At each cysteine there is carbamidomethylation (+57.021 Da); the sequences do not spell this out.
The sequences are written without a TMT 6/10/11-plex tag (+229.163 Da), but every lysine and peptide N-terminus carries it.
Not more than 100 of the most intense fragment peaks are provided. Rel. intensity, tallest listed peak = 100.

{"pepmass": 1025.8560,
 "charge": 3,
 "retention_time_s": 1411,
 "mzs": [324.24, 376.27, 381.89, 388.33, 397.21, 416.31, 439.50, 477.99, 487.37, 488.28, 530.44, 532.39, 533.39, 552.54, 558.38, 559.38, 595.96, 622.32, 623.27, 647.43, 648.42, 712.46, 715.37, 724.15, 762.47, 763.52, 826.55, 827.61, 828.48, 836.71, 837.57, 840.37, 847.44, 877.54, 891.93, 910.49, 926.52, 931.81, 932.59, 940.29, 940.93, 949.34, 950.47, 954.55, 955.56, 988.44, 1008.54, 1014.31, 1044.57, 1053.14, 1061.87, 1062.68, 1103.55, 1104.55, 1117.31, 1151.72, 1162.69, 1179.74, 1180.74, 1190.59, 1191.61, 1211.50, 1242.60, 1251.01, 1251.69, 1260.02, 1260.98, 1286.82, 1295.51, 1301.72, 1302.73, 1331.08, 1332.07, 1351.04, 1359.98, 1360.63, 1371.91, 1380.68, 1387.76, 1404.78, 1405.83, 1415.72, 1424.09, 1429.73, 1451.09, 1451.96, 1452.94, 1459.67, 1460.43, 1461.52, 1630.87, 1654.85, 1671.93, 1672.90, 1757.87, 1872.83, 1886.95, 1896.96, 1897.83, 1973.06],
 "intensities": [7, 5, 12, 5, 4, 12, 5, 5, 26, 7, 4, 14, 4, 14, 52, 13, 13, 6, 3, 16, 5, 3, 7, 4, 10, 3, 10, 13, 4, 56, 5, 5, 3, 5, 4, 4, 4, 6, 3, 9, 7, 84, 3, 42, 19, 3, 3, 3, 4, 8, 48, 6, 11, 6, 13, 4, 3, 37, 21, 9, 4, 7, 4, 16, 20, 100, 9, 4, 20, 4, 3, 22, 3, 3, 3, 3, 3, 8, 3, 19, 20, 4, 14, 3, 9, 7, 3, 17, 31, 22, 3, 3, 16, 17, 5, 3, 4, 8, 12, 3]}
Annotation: 376.27 is y1; 532.39 is y2; 647.43 is y3; 324.24 is y3++; 762.47 is y4; 381.89 is y4++; 877.54 is y5; 1103.55 is y7; 552.54 is y7++; 1190.59 is y8; 595.96 is y8++; 1671.93 is y12; 836.71 is y12++; 1896.96 is y14; 949.34 is y14++; 1061.87 is y16++; 1260.02 is y20++; 1295.51 is y21++; 1331.08 is y22++; 1380.68 is y23++; 416.31 is b2; 487.37 is b3; 558.38 is b4; 712.46 is b6; 826.55 is b7; 954.55 is b8; 1179.74 is b10; 1404.78 is b12; 1757.87 is b15; 1973.06 is b17; 988.44 is y6-H2O; 1301.72 is y9-NH3; 1429.73 is y10-NH3; 1654.85 is y12-NH3; 827.61 is y12-H2O++; 1162.69 is b10-NH3; 1387.76 is b12-NH3; 388.33 is a2; 926.52 is a8; 1151.72 is a10; 488.28 is b3 iso1; 533.39 is y2 iso1; 559.38 is b4 iso1; 648.42 is y3 iso1; 763.52 is y4 iso1; 955.56 is b8 iso1; 1104.55 is y7 iso1; 1180.74 is b10 iso1; 1191.61 is y8 iso1; 1302.73 is y9-NH3 iso1; 1405.83 is b12 iso1; 1672.90 is y12 iso1
Assignment: SVAAPGNQPQPQPQQQSPEDDDRK
How sure: 0.99
Formula: C123[13C]8H209N37[15N]2O46
Theoretical neutral mass: 3074.5423 Da
Precursor error: +1.3 ppm
Bonds covered: 17 of 23
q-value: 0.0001
Source protein: Basic leucine zipper transcriptional factor ATF-like 3 (BATF3, Q9NR55)
Protein positions: 15-38
Organism: Homo sapiens
Observed mass: 3074.546 Da
Residues the ladder does not order: P5-G6, P9-Q10, P11-Q12, P13-Q15, P18-E19

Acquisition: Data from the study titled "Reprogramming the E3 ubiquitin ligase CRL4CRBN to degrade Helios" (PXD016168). The sample was prepared from Homo sapiens. Experimental condition: run type: fraction series; strain: Jurkat; material: cells; health: T-cell acute lymphoblastic leukemia cell line; time: 4 hours; tmt channels: vehicle (DMSO) x3, ALV1 1 µM, ALV2 1 µM; fraction: 10. Protease for the digest: trypsin. Acquisition details: instrument Orbitrap Fusion Lumos, fragmentation CID. Fragment masses are of low resolution, good to about 0.5 m/z.